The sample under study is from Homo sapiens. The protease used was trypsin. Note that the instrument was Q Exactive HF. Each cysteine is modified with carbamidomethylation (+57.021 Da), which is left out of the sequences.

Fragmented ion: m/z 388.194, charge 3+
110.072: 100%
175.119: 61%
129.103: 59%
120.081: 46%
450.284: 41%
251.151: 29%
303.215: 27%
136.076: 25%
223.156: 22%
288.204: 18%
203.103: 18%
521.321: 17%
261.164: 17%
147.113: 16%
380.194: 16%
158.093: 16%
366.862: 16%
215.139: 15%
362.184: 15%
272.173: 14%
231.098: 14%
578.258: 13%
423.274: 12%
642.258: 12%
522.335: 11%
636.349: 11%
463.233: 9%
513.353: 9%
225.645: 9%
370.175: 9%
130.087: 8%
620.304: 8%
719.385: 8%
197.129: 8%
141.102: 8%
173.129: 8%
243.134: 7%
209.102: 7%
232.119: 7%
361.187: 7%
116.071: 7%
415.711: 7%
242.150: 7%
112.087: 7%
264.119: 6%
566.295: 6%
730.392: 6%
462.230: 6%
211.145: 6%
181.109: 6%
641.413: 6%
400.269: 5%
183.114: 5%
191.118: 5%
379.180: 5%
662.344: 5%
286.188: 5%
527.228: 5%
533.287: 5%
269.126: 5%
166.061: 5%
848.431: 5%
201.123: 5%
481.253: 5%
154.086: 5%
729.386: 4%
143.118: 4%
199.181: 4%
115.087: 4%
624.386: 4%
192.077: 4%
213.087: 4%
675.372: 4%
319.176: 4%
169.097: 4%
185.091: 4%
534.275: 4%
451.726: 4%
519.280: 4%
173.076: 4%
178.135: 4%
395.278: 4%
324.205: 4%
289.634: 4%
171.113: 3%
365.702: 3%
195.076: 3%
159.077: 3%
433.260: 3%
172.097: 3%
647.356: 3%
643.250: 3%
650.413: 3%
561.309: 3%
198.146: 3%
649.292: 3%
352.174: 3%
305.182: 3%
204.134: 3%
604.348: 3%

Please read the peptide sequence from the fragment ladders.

The neutral mass of the precursor (m/z 388.194, 3+) is 1161.560 Da.

y series, C-terminal end first, starting from the mass of water plus a proton (19.018):
y1 175.119: +156.101 = R
y2 303.215: +128.096 = K
y3 450.284: +147.069 = F
y4 521.321: +71.037 = A
y5 636.349: +115.028 = D
Mass difference, last y ion to MH+: 526.22 = a stretch that the mass alone does not identify

The b ladder begins at 1.007 (a proton) and is read from the N-terminus:
b2 251.151: +250.144 = perhaps H + L/I (order unknown)
b3 380.194: +129.043 = E
b4 527.228: +147.034 = M(+15.99)
b5 642.258: +115.030 = D

Putting the steps together: <250.144>EM[Oxidation]DAFKR. This is not a full sequence.

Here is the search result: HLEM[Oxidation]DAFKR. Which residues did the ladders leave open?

HL weighs 250.143, for the gap of 250.144.
Its calculated mass is 1161.560 Da, and the precursor gives 1161.560.

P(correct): 99%
Identified fragments: 110.072 H immonium, 175.119 y1, 120.081 F immonium, 450.284 y3, 251.151 b2, 303.215 y2, 223.156 a2, 521.321 y4, 261.164 y4(2+), 380.194 b3, 158.093 y1-NH3, 366.862 parent-CH4SO(3+), 215.139 LE-CO internal, 362.184 b3-H2O, 578.258 b5-CH4SO, 642.258 b5, 636.349 y5, 463.233 b4-CH4SO, 225.645 y3(2+), 719.385 y6-CH4SO, 243.134 LE internal, 112.087 R-NH3 immonium, 264.119 b4(2+), 286.188 y2-NH3, 527.228 b4, 848.431 y7-CH4SO, 433.260 y3-NH3, 649.292 b6-CH4SO